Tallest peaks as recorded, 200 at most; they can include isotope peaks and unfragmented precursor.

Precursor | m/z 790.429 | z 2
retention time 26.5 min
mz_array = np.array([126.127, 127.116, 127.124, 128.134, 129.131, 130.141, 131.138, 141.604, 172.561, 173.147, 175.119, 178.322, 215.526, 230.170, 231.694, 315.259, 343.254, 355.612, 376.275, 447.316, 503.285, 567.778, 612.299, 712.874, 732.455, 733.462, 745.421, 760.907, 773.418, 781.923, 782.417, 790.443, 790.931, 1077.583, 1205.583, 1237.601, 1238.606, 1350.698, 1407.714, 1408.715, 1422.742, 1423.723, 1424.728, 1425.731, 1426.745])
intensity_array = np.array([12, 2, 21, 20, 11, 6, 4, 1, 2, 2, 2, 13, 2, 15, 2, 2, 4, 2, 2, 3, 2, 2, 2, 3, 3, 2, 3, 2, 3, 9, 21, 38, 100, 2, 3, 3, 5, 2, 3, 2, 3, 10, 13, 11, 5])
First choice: (tmt)-IC(cam)SEEERAK(tmt) (99%)
PTMs: a TMT 6/10/11-plex tag on the N-terminus, carbamidomethylation on C2 and a TMT 6/10/11-plex tag on K9; Intensity explained: 33%; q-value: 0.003; Protein match: MICOS complex subunit MIC19 (CHCHD3, Q9NX63); Organism: Homo sapiens; Neutral mass: 1578.843 Da
What each peak is:
  376.28 y1 +K(tmt)
  447.32 y2 +A
  732.46 y4 +ER
  1077.58 y7 +SEE
  1237.60 y8 +C(cam)
  343.25 b1 +(tmt)-I
  503.29 b2 +C(cam)
  315.26 a1
  781.92 p-NH3++
  230.17 cleaved tag
  126.13 reporter ion
  127.12 reporter ion
  128.13 reporter ion
  129.13 reporter ion
  130.14 reporter ion
  131.14 reporter ion
  733.46 y4 13C
  1238.61 y8 13C

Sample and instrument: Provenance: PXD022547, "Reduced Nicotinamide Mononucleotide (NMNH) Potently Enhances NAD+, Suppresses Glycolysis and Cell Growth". Sample origin: Homo sapiens. Conditions of this sample: material: cultured cells. Protease used: trypsin. Instrument = Orbitrap Fusion Lumos; fragmentation = HCD.